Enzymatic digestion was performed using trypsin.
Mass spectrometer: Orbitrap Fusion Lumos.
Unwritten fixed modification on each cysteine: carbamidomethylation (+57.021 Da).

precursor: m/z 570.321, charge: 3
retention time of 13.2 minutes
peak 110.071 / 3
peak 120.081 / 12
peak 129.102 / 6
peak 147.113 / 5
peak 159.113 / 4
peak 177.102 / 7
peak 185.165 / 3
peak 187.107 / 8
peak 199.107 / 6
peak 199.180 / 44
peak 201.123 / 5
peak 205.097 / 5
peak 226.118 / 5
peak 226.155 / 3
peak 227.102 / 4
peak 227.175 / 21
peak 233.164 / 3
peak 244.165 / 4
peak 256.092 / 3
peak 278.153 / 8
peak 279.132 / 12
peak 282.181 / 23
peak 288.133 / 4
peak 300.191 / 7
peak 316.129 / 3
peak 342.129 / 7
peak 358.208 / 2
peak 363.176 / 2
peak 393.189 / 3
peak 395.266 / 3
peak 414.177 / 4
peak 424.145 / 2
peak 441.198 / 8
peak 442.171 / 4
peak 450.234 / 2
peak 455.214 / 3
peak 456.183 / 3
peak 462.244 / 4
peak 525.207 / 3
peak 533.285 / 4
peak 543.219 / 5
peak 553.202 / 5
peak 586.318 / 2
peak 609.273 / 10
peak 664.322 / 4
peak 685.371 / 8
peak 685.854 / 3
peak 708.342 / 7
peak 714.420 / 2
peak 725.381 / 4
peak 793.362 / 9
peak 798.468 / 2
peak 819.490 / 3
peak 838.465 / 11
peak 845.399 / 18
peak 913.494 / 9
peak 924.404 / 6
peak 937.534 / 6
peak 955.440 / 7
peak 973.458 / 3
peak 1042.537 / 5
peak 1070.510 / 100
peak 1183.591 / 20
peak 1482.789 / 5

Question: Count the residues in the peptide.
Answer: 15 residues long.

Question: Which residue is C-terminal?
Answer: The residue is lysine (K).

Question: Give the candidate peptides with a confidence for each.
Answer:
1. LLLSVLPQHVAMEMK (confident, 99%)

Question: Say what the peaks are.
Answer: immonium H at 110.071 | y1-H2O at 129.102 | y1 at 147.113 | int. SV-CO at 159.113 | int. SV at 187.107 | a2 at 199.180 | int. LS at 201.123 | int. PQ at 226.118 | b2 at 227.175 | y2 at 278.153 | int. LSV-H2O at 282.181 | int. LSV at 300.191 | int. PQH at 363.176 | int. PQHV at 462.244 | int. PQHVA at 533.285 | y5 at 609.273 | int. PQHVAM at 664.322 | y6 at 708.342 | y7 at 845.399 | y8-H2O at 955.440 | y8 at 973.458 | y9 at 1070.510 | y10 at 1183.591 | y13 at 1482.789

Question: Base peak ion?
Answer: The peak at m/z 1070.510 is y9: the last 9 residues (PQHVAMEMK), charge 1+.